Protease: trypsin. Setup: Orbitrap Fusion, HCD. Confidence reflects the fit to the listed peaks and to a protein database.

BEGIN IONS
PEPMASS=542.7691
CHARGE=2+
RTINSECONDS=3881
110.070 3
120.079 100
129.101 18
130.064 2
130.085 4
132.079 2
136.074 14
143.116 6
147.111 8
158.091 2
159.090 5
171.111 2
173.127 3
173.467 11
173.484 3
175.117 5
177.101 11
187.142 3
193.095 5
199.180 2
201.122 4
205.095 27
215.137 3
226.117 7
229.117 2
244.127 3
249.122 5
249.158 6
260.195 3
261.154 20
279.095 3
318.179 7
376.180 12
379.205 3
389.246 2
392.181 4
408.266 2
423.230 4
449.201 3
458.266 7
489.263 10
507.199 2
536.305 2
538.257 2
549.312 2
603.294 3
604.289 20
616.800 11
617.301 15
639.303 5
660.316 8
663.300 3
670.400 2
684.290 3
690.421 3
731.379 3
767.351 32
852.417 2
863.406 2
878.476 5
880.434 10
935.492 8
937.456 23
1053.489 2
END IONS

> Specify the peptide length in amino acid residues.
Its length is 9 residues.

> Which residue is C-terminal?
Lysine, K.

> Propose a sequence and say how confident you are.
FGLYDIDNK 99%

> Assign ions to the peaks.
| m/z | ion |
|---|---|
| 120.079 | Imm-F |
| 129.101 | y1-18 |
| 130.085 | y1-17 |
| 136.074 | Imm-Y |
| 143.116 | internal-GL-28 |
| 147.111 | y1 |
| 171.111 | internal-GL |
| 177.101 | a2 |
| 201.122 | internal-DI-28 |
| 205.095 | b2 |
| 229.117 | internal-DI |
| 244.127 | y2-17 |
| 261.154 | y2 |
| 279.095 | internal-YD |
| 318.179 | b3 |
| 376.180 | y3 |
| 392.181 | internal-LYD |
| 449.201 | internal-GLYD |
| 489.263 | y4 |
| 604.289 | y5 |
| 767.351 | y6 |
| 863.406 | y7-17 |
| 880.434 | y7 |
| 937.456 | y8 |